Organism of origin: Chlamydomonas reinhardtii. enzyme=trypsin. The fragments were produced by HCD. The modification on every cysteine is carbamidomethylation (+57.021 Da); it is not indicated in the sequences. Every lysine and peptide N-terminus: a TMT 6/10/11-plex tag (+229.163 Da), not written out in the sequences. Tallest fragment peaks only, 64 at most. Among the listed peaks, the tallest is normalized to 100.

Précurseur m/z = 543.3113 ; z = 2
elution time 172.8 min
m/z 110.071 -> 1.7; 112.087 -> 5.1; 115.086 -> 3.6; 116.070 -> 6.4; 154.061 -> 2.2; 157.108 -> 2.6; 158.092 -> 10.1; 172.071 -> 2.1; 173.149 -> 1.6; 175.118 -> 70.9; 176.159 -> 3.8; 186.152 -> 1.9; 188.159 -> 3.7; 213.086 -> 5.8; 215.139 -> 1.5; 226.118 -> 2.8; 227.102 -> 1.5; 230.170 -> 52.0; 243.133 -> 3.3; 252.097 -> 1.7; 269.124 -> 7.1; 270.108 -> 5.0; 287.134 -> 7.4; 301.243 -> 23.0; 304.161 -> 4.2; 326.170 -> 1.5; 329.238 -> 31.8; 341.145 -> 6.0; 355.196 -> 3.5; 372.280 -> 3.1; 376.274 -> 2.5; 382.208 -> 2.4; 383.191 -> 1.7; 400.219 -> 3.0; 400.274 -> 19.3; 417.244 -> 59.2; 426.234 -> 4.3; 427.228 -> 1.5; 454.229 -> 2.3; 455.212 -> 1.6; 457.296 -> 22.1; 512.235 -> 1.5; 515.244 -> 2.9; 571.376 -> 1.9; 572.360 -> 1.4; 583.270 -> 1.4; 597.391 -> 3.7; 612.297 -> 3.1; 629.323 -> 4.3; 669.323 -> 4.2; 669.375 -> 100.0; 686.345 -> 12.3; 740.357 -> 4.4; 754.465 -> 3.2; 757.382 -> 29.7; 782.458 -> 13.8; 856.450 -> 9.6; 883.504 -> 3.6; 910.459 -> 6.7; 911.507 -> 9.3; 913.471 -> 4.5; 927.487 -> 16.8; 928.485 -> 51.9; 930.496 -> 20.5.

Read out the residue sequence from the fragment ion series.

With m/z 543.3113 and charge 2+, the precursor has a neutral mass of 1084.608 Da.

y-ion series, C-terminus onward, starting at 19.018 (water plus a proton):
y1 175.118: +156.100 = R
y2 304.161: +129.043 = E
y3 417.244: +113.083 = L/I
y5 629.323: +212.079 = possibly D + P (order not shown)
y6 686.345: +57.022 = G
y7 757.382: +71.037 = A
Remaining mass between the last y ion and MH+: 328.23 = V with the terminal +229.16

b series (read from the N-terminus; start 1.007, a proton):
b1 329.238: +328.231 = V with the terminal +229.16
b2 400.274: +71.036 = A
b3 457.296: +57.022 = G
b5 669.375: +212.079 = possibly D + P (order not shown)
b6 782.458: +113.083 = L/I
b7 911.507: +129.049 = E
From the last b ion to the whole peptide (MH+ - H2O): 156.10 = R

These singly charged ions give only part of the sequence: VAG<212.079>LER. L = Leu or Ile.

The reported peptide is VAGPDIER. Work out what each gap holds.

212.079: PD, 212.080 by calculation
Whole peptide: calculated 1084.608 Da, measured 1084.608.

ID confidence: confident
Labelled peaks: {"175.12": "y1", "304.16": "y2", "417.24": "y3", "629.32": "y5", "686.35": "y6", "757.38": "y7", "329.24": "b1", "400.27": "b2", "457.30": "b3", "669.38": "b5", "782.46": "b6", "911.51": "b7", "157.11": "y1-H2O", "158.09": "y1-NH3", "287.13": "y2-NH3", "400.22": "y3-NH3", "515.24": "y4-NH3", "612.30": "y5-NH3", "669.32": "y6-NH3", "740.36": "y7-NH3", "301.24": "a1", "372.28": "a2", "754.47": "a6", "883.50": "a7", "213.09": "internal PD", "215.14": "internal IE-CO", "226.12": "internal AGP", "243.13": "internal IE", "270.11": "internal GPD", "326.17": "internal PDI", "341.15": "internal AGPD", "383.19": "internal GPDI", "455.21": "internal PDIE", "112.09": "Imm-R-NH3", "230.17": "tag ion"}